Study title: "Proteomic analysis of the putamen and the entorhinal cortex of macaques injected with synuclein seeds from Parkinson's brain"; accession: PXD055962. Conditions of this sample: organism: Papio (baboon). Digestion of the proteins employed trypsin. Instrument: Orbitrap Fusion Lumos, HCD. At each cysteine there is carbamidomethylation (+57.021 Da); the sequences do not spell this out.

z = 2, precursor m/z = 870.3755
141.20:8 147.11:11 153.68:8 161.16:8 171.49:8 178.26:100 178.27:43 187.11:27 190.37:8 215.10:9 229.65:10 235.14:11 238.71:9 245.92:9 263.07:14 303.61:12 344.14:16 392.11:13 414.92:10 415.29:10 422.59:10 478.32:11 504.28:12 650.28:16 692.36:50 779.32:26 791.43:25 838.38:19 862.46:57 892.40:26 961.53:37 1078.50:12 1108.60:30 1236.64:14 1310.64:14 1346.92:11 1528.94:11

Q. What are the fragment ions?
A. y1 at 147.11; a2 at 187.11; b2 at 215.10; b3 at 344.14; y5 at 650.28; y6 at 779.32; prec-64^2 at 838.38; y7 at 892.40; y9 at 1078.50

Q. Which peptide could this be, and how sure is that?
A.
#1 DVEM[+15.9949]GNSVIEENEMK [99%]

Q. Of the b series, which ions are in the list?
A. b2 and b3.

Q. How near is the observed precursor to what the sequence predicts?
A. Theoretical m/z = 870.3768, thus error = -1.4 ppm.